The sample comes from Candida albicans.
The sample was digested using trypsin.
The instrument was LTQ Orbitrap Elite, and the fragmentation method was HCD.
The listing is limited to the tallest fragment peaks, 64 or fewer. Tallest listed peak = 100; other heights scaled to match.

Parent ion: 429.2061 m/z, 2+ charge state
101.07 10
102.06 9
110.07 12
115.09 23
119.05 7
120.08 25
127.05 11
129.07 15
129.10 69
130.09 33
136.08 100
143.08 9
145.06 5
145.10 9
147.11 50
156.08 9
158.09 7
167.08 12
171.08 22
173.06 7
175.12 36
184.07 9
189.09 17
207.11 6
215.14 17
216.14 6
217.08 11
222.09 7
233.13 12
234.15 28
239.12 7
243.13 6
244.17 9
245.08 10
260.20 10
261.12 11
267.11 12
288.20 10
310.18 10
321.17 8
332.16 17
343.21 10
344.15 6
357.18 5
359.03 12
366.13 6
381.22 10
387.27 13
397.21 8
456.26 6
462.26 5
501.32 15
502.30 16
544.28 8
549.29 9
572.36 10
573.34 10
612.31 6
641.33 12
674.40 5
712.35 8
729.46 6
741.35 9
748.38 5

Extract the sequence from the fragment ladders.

For the precursor at m/z 429.2061 in charge state 2+, the neutral mass is 856.398 Da.

y series | from C-terminus | start H2O + H+ (19.018):
y1 147.11: +128.09 = K
y2 310.18: +163.07 = Y
y3 381.22: +71.04 = A
y4 544.28: +163.06 = Y
y5 641.33: +97.05 = P
MH+ - last y ion: 216.07 = a gap, perhaps D + T, or E + S

Putting the steps together: <gap 216.07>PYAYK. This is not a full sequence.

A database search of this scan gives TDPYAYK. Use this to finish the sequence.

216.07 Da is TD, whose residues add up to 216.075.
Whole peptide: calculated 856.397 Da, measured 856.398.

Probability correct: 99%
Ions assigned:
y1+	147.11
y2+	310.18
y3+	381.22
y4+	544.28
y5+	641.33
y5++	321.17
b2+	217.08
y1-H2O+	129.10
y1-NH3+	130.09
a2+	189.09
PYA internal	332.16
imm Y	136.08